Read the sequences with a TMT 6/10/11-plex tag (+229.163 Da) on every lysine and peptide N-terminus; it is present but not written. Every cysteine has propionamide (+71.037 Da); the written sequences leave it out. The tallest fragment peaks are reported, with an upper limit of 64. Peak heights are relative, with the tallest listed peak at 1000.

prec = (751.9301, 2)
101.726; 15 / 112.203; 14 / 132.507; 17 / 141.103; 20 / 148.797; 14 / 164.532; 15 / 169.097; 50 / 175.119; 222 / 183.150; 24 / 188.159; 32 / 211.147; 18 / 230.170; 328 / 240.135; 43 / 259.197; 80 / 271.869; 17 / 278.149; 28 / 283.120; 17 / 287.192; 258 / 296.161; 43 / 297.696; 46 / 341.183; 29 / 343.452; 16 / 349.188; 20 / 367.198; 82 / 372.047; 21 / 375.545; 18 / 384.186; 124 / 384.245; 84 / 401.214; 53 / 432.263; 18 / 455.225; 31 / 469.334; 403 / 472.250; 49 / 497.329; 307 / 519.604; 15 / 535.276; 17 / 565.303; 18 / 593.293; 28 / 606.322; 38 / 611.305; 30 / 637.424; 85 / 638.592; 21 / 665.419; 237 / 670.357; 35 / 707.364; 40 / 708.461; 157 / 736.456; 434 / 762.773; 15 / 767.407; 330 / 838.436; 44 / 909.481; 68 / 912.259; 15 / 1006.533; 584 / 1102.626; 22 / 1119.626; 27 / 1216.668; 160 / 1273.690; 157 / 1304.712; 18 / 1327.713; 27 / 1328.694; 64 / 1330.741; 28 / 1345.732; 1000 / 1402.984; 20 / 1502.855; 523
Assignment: GPLPAAPPTAPER
ID confidence: high, 99%
Also possible: none
Modified residues: only the fixed ones
Molecular formula: C65[13C]4H112N17[15N]O19
Calculated monoisotopic mass: 1501.8456 Da
Precursor mass error: +0.1 ppm
Intensity explained: 73%
Assignments: 175.119 y1 | 401.214 y3 | 472.250 y4 | 670.357 y6 | 767.407 y7 | 838.436 y8 | 909.481 y9 | 1006.533 y10 | 1119.626 y11 | 1216.668 y12 | 287.192 b1 | 384.245 b2 | 497.329 b3 | 665.419 b5 | 736.456 b6 | 384.186 y3-NH3 | 455.225 y4-NH3 | 259.197 a1 | 469.334 a3 | 637.424 a5 | 708.461 a6 | 1502.855 precursor | 141.103 internal PA-CO | 169.097 internal PA | 183.150 internal PL-CO | 211.147 internal PL | 240.135 internal PAA | 278.149 internal PPT-H2O | 296.161 internal PPT | 367.198 internal APPT | 593.293 internal PPTAPE | 230.170 whole tag

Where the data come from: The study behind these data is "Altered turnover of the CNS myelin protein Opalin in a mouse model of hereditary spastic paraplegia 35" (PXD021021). The sample material stems from Mus musculus. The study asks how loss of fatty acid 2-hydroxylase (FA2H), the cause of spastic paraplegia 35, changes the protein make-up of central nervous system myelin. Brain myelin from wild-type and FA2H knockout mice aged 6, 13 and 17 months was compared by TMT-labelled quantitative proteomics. Sample details: material: brain myelin; mixed conditions: wild type and FA2H knockout at 6, 13 and 17 months. Proteolysis was carried out with trypsin. The peptides were measured on LTQ Orbitrap Velos. Processing: isotope clusters collapsed and converted to charge 1; other peaks left as measured.